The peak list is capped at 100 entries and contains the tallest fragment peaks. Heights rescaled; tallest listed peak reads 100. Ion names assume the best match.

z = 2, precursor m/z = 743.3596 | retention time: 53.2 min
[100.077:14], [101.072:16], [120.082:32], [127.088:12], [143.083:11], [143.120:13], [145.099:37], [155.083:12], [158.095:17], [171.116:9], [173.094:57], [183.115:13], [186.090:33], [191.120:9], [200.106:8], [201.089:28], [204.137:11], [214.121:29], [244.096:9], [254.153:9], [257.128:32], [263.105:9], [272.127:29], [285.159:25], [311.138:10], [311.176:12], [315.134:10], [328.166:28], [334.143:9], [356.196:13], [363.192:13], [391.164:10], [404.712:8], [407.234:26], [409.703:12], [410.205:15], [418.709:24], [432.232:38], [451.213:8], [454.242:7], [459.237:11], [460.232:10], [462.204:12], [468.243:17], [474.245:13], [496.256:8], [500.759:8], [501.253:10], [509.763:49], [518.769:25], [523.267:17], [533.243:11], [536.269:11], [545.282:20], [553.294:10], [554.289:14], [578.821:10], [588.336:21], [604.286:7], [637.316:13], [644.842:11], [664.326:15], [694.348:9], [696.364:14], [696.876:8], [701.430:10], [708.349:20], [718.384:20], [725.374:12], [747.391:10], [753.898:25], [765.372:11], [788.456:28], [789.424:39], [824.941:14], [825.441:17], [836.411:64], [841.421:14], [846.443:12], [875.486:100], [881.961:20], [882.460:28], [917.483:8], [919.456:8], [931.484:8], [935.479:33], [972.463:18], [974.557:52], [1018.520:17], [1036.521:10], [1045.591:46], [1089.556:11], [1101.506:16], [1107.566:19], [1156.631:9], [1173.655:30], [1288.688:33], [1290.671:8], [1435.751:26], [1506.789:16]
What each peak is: {"407.23": "y3", "694.35": "y6", "841.42": "y7", "972.46": "y8", "1101.51": "y9", "201.09": "b2", "272.13": "b3", "173.09": "a2", "120.08": "imm. F"}
Shortlist:
- AEALEMFATDPYK 0.90
Elemental formula: C67H100N14O22S
Theoretical neutral mass: 1484.6857 Da
Backbone bonds with an ion: 7 of 12
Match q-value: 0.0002
Protein: Threonine--tRNA ligase (thrS, A0AB35FYD6)
Taxon: Leuconostoc gelidum
Precursor neutral mass: 1484.705 Da
Residues the ladder does not order: A1-E2, A8-D10, P11-K13
Probable second peptide in the scan: ATGGVHNAQVTAVNAAAFDQAVSSLRPMGK, charge 4, m/z 742.89; its peaks: y2 204.14, y4 432.23, b6 523.27, y5 588.34, b7 637.32, b8 708.35, y7 788.46, b9 836.41, y8 875.49, b10 935.48, y9 974.56, y10 1045.59, b12 1107.57, y11 1173.66, y12 1288.69, y13 1435.75, y14 1506.79

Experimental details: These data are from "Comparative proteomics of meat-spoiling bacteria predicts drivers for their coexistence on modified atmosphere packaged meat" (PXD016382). enzyme=trypsin. Recorded with HCD fragmentation (instrument: Q Exactive HF-X).